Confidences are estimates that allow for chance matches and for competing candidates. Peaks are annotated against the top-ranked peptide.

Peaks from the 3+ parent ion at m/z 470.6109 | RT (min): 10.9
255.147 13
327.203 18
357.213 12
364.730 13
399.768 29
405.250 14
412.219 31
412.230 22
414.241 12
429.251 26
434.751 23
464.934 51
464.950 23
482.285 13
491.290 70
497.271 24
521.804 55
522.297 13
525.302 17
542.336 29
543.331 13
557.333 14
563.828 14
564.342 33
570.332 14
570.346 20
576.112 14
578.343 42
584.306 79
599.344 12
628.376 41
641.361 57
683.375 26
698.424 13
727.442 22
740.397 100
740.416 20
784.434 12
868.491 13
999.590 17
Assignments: 255.15 y2+, 497.27 y4+, 584.31 y5+, 683.38 y6+, 740.40 y7+, 868.49 y8+, 434.75 y8++, 491.29 y9++, 641.36 y12++, 429.25 b4+, 542.34 b5+, 727.44 b7+, 521.80 b10++, 578.34 b11++, 482.29 y9-H2O++, 412.22 b4-NH3+, 525.30 b5-NH3+, 327.20 b6-NH3++, 405.25 b8-NH3++, 464.93 p-NH3+++, 357.21 int. KDI
Top hit: KGKDIKGVSEIVH
P(correct): 99%
Mods: none
Elemental formula: C62H108N18O19
Theoretical neutral mass: 1408.8038 Da
Bonds covered: 9 of 12
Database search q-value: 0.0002
Species: Mus musculus
Measured neutral mass: 1408.811 Da

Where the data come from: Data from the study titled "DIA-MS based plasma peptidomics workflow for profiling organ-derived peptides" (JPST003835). Material from Mus musculus was analysed. The sample: material: liver; extract: endogenous peptide extract. Was there a digestion step? No, the peptides were measured without protease treatment. Instrument: timsTOF HT.